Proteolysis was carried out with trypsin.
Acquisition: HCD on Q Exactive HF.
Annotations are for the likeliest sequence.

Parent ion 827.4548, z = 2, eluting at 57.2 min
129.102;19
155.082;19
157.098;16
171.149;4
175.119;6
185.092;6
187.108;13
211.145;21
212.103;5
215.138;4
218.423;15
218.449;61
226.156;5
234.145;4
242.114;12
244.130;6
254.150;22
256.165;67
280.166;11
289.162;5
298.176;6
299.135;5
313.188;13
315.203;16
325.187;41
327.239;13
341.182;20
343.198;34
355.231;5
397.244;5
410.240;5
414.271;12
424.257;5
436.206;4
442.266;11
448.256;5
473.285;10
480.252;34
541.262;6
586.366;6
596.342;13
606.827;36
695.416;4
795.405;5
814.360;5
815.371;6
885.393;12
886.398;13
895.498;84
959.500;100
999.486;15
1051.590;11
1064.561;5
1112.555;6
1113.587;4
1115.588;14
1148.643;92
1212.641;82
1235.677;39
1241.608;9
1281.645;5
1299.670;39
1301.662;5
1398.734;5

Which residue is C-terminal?
It is arginine (R).

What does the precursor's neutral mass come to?
1652.895 Da, found by subtracting 1.00728 from the m/z and multiplying the difference by 2.

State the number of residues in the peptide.
16 residues.

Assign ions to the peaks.
175.119 is y1 +R, 289.162 is y2 +N, 473.285 is y4 +AL, 586.366 is y5 +I, 959.500 is y8 +PM[Oxidation]E, 480.252 is y8 2+, 1115.588 is y10 +GV, 1212.641 is y11 +P, 606.827 is y11 2+, 1299.670 is y12 +S, 1398.734 is y13 +V, 157.098 is b2 +VG, 256.165 is b3 +V, 355.231 is b4 +V, 442.266 is b5 +S, 596.342 is b7 +PG, 695.416 is b8 +V, 895.498 is y8-CH4SO, 448.256 is y8-CH4SO 2+, 1051.590 is y10-CH4SO, 1148.643 is y11-CH4SO, 1235.677 is y12-CH4SO, 1281.645 is y12-H2O, 424.257 is b5-H2O, 129.102 is a2, 327.239 is a4, 414.271 is a5, 155.082 is int PG, 187.108 is int VS, 242.114 is int SPG, 254.150 is int PGV, 341.182 is int VSPG, 343.198 is int GVVS

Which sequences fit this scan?
* VGVVSPGVPM[Oxidation]EIALNR	99%
Probable second peptide in the scan: SPNLEILAGGTYSDSK [z=2] - 185.092 is b2, 234.145 is y2, 299.135 is b3, 436.206 is y4, 541.262 is b5, 814.360 is y8, 885.393 is y9